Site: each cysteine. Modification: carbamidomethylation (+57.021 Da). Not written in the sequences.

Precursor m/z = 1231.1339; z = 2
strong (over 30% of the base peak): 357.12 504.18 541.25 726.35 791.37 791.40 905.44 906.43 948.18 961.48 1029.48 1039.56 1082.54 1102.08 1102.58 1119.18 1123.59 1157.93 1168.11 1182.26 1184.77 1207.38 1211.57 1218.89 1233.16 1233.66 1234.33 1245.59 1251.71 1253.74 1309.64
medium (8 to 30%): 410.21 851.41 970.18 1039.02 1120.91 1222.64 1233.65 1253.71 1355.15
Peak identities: 791.37: y6, 905.44: y7, 1123.59: y9, 1309.64: y11, 961.48: y17++, 1102.08: y20++, 357.12: b4, 541.25: b6, 726.35: b8, 1039.56: b11, 1251.71: b13, 410.21: b5-H2O, 1233.66: b13-H2O, 906.43: y7 M+1
What it could be:
#1 AGMPALQGSILLVSMSNPQYDIR (very likely, 90%)
PTMs: none | Molecular formula: C107H177N29O33S2 | Bonds covered: 10 of 22 | Protein match: Polypyrimidine tract-binding protein 1/2 (PTBP-E, A0AA51YE80) | Protein positions: 88-110 | Precursor neutral mass: 2460.253 Da

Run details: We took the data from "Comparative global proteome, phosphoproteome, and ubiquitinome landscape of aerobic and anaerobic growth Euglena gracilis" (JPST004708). The sample was obtained from Euglena gracilis. Sample conditions: strain: NIES-48; material: cells; treatment: aerobic; medium: nitrogen-free modified Cramer-Myers medium pH 3.5; extract: K-epsilon-GG ubiquitin remnant peptide enrichment; method: timsTOF HT, 60 min gradient, DDA. The peptides come from proteins digested with trypsin. MS2 resolution: low (0.5 m/z tolerance).